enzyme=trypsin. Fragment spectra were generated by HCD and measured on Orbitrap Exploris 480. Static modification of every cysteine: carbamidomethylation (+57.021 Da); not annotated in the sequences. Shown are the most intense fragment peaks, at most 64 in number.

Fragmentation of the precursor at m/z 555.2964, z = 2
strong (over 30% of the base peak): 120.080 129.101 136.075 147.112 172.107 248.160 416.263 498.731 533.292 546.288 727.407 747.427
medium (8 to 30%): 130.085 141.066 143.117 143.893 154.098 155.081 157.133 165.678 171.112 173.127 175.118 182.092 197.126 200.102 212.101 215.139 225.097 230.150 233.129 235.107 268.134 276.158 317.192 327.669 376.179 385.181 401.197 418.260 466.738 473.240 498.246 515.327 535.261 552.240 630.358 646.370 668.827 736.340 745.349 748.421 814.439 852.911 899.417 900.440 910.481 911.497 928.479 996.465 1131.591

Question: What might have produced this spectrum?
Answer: QAYTLDAVTK [almost certain, 99%]

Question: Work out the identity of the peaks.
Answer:
y1-H2O: 129.10
y1-NH3: 130.09
imm. Y: 136.08
y1: 147.11
a2: 172.11
b2-H2O: 182.09
b2: 200.10
y2-H2O: 230.15
y2: 248.16
y4: 418.26
y5: 533.29
parent-H2O++: 546.29
y6: 646.37
b7-H2O: 745.35
y7: 747.43
y8: 910.48

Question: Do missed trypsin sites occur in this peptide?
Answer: Zero.

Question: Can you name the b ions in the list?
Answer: b2.